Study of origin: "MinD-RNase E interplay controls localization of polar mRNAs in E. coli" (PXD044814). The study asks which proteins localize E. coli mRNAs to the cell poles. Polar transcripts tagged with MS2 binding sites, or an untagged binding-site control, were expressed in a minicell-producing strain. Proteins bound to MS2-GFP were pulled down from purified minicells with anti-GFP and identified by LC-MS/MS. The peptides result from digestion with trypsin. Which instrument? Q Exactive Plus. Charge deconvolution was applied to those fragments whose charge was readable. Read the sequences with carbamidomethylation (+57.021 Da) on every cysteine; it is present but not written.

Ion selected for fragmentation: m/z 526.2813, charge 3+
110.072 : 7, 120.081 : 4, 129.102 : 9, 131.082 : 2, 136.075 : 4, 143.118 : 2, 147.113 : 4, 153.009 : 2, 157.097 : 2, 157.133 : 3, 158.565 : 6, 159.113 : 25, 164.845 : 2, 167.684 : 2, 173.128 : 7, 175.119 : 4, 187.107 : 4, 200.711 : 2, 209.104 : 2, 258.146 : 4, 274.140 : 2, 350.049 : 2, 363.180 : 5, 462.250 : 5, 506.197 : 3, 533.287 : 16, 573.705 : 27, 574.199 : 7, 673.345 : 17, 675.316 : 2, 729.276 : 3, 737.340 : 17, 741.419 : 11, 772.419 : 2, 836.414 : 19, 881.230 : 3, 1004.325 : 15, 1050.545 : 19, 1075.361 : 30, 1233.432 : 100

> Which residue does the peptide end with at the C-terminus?
Arginine (R).

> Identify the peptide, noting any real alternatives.
SKQQIGVVGM(ox)AVMGR - 0.99

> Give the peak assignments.
175.119 y1
363.180 y3
462.250 y4
533.287 y5
737.340 y7
836.414 y8
741.419 b7
673.345 b13(2+)

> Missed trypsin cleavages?
Yes, 1; the enzyme did not cut after K2.